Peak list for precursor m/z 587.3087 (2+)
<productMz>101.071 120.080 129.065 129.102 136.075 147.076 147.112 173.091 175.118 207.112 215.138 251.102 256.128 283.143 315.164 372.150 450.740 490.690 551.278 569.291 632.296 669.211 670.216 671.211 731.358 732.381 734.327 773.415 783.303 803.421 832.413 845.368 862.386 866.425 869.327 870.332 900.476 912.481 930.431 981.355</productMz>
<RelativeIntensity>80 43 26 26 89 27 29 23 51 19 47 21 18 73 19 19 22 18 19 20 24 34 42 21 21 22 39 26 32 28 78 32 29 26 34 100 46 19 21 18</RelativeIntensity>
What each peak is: 147.112 (y1), 732.381 (y7), 803.421 (y8), 900.476 (y9), 450.740 (y9^2), 173.091 (b2), 129.102 (y1-18), 256.128 (b3-18), 101.071 (Q immonium)
Leading candidate: ATTPAEAQSAVK (confidence 0.90)
Mods: none; Molecular formula: C49H84N14O19; Calculated monoisotopic mass: 1172.6037 Da; Share of listed intensity explained: 21%; Bond coverage: 5 of 11; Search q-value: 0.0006; Organism: Vibrio cholerae; Stretches of unproven order: A1-T2, E6-V11

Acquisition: Sample origin: Vibrio cholerae O1 biovar El Tor str. N16961. Experimental condition: material: cell lysate immunoprecipitate; genotype: wild type with empty vector control; treatment: anti-FLAG pull-down; medium: LB; time: mid-log phase. The proteins were cleaved with trypsin. How were the spectra acquired? On Q Exactive Plus, using HCD.